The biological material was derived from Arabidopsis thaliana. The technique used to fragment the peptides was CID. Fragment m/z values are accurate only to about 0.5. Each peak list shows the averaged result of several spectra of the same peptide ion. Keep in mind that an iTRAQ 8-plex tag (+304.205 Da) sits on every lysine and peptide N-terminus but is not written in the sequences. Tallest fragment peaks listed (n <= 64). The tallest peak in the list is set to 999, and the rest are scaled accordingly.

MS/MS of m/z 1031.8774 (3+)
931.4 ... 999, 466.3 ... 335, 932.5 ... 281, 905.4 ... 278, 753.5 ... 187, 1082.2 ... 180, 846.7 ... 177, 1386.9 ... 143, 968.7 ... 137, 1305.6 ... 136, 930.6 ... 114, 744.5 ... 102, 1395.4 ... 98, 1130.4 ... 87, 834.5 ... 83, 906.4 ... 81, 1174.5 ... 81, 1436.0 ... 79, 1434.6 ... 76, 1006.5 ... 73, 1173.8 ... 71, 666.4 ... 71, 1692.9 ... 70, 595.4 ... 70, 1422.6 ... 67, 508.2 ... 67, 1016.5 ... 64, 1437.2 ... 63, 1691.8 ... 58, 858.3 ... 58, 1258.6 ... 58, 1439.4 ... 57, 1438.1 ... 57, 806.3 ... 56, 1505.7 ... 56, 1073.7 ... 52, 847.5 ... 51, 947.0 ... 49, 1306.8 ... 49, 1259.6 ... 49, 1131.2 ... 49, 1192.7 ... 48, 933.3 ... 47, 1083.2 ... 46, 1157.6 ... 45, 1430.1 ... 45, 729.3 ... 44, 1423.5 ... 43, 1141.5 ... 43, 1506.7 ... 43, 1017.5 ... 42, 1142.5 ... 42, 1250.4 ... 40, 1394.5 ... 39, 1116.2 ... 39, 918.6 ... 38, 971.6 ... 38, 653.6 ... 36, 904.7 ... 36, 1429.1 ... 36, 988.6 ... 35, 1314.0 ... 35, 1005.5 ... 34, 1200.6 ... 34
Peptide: LADAMVTWIEAWDELNPPAASGK [99%]
PTMs: only the fixed ones; Elemental formula: C126[13C]14H217N33[15N]2O41S; Theoretical neutral mass: 3092.6102 Da; Share of listed intensity explained: 65%; Bonds covered: 13 of 22; Protein match: UDP-arabinopyranose mutase 2 (RGP2, Q9LFW1)
Peaks accounted for: {"y_7^2": 466.3, "y_2": 508.2, "y_3": 595.4, "y_4": 666.4, "b_11-18^2": 744.5, "b_11^2": 753.5, "b_5": 806.3, "y_6": 834.5, "b_12^2": 846.7, "b_6": 905.4, "b_6 M+1": 906.4, "y_7": 931.4, "y_7 M+1": 932.5, "b_14^2": 968.7, "b_7-18": 988.6, "b_7": 1006.5, "b_16^2": 1082.2, "b_17^2": 1130.4, "b_8-18": 1174.5, "b_8": 1192.7, "b_9": 1305.6, "b_9 M+1": 1306.8, "b_11": 1505.7, "b_11 M+1": 1506.7, "b_12": 1691.8, "b_12 M+1": 1692.9}